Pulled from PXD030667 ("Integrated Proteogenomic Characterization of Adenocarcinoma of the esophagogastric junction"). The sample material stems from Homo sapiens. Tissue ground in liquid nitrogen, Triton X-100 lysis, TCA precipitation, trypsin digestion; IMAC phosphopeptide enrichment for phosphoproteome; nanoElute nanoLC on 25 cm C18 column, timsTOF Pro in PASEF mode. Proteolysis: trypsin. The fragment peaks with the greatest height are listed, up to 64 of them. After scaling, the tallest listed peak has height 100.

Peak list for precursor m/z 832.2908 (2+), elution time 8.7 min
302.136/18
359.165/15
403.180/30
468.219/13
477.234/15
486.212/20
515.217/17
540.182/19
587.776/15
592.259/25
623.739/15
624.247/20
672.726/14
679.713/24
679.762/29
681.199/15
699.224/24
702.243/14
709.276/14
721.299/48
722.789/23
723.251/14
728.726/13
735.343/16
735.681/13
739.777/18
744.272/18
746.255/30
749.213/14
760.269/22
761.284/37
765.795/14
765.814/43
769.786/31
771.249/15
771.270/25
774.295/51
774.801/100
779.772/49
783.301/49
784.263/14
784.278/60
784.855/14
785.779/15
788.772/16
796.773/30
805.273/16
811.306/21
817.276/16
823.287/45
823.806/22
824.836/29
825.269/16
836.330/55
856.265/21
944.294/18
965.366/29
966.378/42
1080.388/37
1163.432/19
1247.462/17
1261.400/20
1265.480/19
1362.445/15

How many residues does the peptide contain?
15 amino acid residues.

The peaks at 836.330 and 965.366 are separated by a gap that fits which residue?
A residue mass of 129.043, that of glutamate (E), matches the observed gap of 129.036.

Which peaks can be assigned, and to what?
477.234 y_5
592.259 y_6
721.299 y_7
836.330 y_8
965.366 y_9
1080.388 y_10
1261.400 y_11
1362.445 y_12
746.255 y_13++
796.773 y_14++
302.136 b_3
403.180 b_4
699.224 b_6
1163.432 y_11-H3PO4
672.726 y_12-H2O++
486.212 b_5-H3PO4
783.301 precursor-H3PO4++
823.287 precursor-H2O++

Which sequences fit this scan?
- ATETT[Phospho]DEDEDGGSEK 95%

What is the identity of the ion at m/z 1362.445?
Ion: y_12. m/z: 1362.445. Corresponds to the last 12 residues (TTDEDEDGGSEK), charge 1+.

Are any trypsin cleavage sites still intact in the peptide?
No, none.

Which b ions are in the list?
b3, b4 and b6.

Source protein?
Lysine-specific histone demethylase 2 (KDM1B, Q8NB78), residues 34 to 48.